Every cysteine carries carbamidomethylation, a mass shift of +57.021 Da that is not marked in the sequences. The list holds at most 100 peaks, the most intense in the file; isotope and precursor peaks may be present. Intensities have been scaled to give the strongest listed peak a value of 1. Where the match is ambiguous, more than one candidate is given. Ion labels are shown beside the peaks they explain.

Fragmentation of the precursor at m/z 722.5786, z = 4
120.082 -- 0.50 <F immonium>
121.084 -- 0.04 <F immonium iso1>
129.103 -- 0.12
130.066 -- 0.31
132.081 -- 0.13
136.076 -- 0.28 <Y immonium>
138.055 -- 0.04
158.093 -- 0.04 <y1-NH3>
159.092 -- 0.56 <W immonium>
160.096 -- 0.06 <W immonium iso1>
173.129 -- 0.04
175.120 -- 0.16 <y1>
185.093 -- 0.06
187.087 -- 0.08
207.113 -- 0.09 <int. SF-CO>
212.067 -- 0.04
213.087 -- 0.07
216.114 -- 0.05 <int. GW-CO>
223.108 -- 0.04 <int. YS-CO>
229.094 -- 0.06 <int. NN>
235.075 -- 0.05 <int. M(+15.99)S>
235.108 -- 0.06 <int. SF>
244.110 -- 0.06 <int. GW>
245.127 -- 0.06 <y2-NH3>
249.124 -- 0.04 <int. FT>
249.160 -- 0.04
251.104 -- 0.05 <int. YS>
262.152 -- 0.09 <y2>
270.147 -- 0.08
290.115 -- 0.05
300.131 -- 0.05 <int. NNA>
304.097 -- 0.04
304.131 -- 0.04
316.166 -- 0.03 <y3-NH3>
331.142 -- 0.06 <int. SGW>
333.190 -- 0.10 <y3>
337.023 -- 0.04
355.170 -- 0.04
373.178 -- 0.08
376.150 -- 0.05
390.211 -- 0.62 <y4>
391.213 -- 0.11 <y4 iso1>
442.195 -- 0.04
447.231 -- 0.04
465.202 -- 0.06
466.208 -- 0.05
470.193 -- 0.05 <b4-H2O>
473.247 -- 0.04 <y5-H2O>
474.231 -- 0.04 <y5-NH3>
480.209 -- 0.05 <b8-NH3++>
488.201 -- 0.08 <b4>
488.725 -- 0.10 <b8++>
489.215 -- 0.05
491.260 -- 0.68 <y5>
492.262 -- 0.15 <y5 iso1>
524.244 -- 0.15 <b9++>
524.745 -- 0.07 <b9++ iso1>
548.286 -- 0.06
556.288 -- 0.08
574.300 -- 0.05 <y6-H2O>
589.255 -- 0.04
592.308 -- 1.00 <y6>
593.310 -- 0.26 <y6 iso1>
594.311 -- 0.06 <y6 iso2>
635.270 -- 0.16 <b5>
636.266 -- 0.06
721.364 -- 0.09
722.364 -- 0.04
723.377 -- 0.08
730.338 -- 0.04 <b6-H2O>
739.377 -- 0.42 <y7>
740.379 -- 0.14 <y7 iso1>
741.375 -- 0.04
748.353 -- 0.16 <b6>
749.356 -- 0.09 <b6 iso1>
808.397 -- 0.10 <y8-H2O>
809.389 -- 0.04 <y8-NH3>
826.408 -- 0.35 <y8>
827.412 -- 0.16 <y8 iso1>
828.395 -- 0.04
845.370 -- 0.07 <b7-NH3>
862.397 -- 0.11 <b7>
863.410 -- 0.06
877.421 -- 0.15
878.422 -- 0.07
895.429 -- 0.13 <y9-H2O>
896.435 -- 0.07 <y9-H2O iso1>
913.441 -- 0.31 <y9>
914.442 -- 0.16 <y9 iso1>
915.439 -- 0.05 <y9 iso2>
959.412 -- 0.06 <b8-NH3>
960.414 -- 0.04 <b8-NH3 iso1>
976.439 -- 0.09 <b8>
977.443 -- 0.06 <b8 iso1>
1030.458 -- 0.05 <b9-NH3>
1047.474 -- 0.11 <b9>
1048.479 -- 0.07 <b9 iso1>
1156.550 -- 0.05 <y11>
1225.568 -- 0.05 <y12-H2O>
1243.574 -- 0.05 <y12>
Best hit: KEDDFLNNAM(+15.99)SSLYSGWSSFTTGASR
Conf.: high
Matched intensity: 80%
From protein: ADP-ribosylation factor GTPase-activating protein 1 (ARFGAP1, Q8N6T3)
Location: 195-220
Organism: Homo sapiens

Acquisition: Sample source (organism): Homo sapiens. Proteolysis: trypsin. Fragmented using HCD.